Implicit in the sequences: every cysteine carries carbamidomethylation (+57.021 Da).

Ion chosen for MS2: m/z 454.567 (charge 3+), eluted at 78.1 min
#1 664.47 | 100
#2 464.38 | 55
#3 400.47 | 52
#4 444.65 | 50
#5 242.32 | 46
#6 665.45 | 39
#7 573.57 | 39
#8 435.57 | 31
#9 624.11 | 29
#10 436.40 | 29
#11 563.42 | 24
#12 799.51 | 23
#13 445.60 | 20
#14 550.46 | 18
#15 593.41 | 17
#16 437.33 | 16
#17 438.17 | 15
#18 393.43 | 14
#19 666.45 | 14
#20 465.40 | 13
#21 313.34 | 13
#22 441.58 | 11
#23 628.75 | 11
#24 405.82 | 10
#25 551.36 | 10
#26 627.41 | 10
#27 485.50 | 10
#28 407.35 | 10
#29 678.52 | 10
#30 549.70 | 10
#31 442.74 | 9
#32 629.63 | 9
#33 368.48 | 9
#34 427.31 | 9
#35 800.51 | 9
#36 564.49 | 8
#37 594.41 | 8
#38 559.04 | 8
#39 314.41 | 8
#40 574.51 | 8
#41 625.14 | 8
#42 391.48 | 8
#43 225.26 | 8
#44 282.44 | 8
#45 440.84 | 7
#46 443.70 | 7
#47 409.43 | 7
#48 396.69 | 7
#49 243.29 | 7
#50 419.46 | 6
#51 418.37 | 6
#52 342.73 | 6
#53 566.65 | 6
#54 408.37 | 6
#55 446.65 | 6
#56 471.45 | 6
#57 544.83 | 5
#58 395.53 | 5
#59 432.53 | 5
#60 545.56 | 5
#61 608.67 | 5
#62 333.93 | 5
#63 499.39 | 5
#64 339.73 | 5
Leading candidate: (+42.01)-MLGPEGGEGFVVK, probability 55%
Precursor neutral mass: 1360.679 Da
Peaks accounted for:
#1 664.47 | 100 ?
#2 464.38 | 55 ?
#3 400.47 | 52 ?
#4 444.65 | 50 ?
#5 242.32 | 46 ?
#6 665.45 | 39 ?
#7 573.57 | 39 ?
#8 435.57 | 31 b9++
#9 624.11 | 29 ?
#10 436.40 | 29 ?
#11 563.42 | 24 ?
#12 799.51 | 23 ?
#13 445.60 | 20 ?
#14 550.46 | 18 ?
#15 593.41 | 17 ?
#16 437.33 | 16 ?
#17 438.17 | 15 ?
#18 393.43 | 14 ?
#19 666.45 | 14 ?
#20 465.40 | 13 ?
#21 313.34 | 13 ?
#22 441.58 | 11 ?
#23 628.75 | 11 ?
#24 405.82 | 10 ?
#25 551.36 | 10 ?
#26 627.41 | 10 b6
#27 485.50 | 10 ?
#28 407.35 | 10 b8++
#29 678.52 | 10 y6
#30 549.70 | 10 ?
#31 442.74 | 9 ?
#32 629.63 | 9 ?
#33 368.48 | 9 y7++
#34 427.31 | 9 ?
#35 800.51 | 9 ?
#36 564.49 | 8 ?
#37 594.41 | 8 ?
#38 559.04 | 8 b11++
#39 314.41 | 8 ?
#40 574.51 | 8 ?
#41 625.14 | 8 ?
#42 391.48 | 8 ?
#43 225.26 | 8 ?
#44 282.44 | 8 ?
#45 440.84 | 7 ?
#46 443.70 | 7 ?
#47 409.43 | 7 ?
#48 396.69 | 7 y8++
#49 243.29 | 7 ?
#50 419.46 | 6 ?
#51 418.37 | 6 ?
#52 342.73 | 6 b7++
#53 566.65 | 6 ?
#54 408.37 | 6 ?
#55 446.65 | 6 ?
#56 471.45 | 6 ?
#57 544.83 | 5 ?
#58 395.53 | 5 ?
#59 432.53 | 5 ?
#60 545.56 | 5 ?
#61 608.67 | 5 ?
#62 333.93 | 5 ?
#63 499.39 | 5 ?
#64 339.73 | 5 y6++

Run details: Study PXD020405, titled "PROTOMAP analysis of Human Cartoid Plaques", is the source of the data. Sample source (organism): Homo sapiens. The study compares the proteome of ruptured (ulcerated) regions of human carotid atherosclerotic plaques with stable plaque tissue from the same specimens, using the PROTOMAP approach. Sample details: material: carotid atherosclerotic plaque tissue; clinical group: carotid atherosclerosis; method: SDS-PAGE in-gel tryptic digest, label-free LC-MS/MS; fraction: gel band 7. The peptides come from proteins digested with trypsin. Precursor fragmentation: CID. Expect fragment mass errors of up to 0.5 m/z.